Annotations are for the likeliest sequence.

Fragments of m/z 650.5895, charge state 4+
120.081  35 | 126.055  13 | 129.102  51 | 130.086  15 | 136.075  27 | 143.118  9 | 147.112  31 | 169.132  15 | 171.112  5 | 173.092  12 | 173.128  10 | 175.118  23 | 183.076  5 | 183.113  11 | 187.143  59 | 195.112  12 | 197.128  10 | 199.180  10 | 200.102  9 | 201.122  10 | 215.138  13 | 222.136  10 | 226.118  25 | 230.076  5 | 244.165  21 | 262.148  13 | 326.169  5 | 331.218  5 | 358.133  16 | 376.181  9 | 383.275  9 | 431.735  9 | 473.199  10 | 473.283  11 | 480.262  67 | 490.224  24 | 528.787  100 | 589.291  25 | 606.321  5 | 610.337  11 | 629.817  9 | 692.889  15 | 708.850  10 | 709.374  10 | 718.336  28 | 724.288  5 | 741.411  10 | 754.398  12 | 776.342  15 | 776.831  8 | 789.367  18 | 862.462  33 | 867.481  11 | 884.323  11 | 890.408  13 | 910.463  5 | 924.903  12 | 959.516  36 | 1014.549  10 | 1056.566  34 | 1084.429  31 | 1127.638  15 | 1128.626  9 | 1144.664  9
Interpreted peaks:
147.112  y1 +K
376.181  y3 +ND
490.224  y4 +N
589.291  y5 +V
718.336  y6 +E
789.367  y7 +A
890.408  y8 +T
383.275  b3 +ILR
754.398  b7
867.481  b8 +L
1014.549  b9 +F
1127.638  b10 +L
692.889  b12++ +KE
741.411  b13++ +P
129.102  y1-H2O
130.086  y1-NH3
473.199  y4-NH3
199.180  a2
326.169  internal EPV
120.081  imm(F)
Putative peptide: ILRPGGC(cam)LFLKEPVETAEVNNDK
Reliability: very high
PTMs: carbamidomethylation on C7; Theoretical neutral mass: 2598.3476 Da; Intensity explained: 31%; Bond coverage: 14 of 22; Protein: Anamorsin (Ciapin1, Q8WTY4); Neutral mass: 2598.329 Da; Order taken from the database: I1-R3, P4-C7, K11-E12, V14-E15, N21-D22

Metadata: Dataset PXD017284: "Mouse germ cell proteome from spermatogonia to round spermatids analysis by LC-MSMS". Organism: Mus musculus. Recorded for this sample: material: male germ cells; fraction: fraction 3. The enzyme used for digestion was trypsin. Spectra were acquired by HCD fragmentation; the instrument was Q Exactive HF.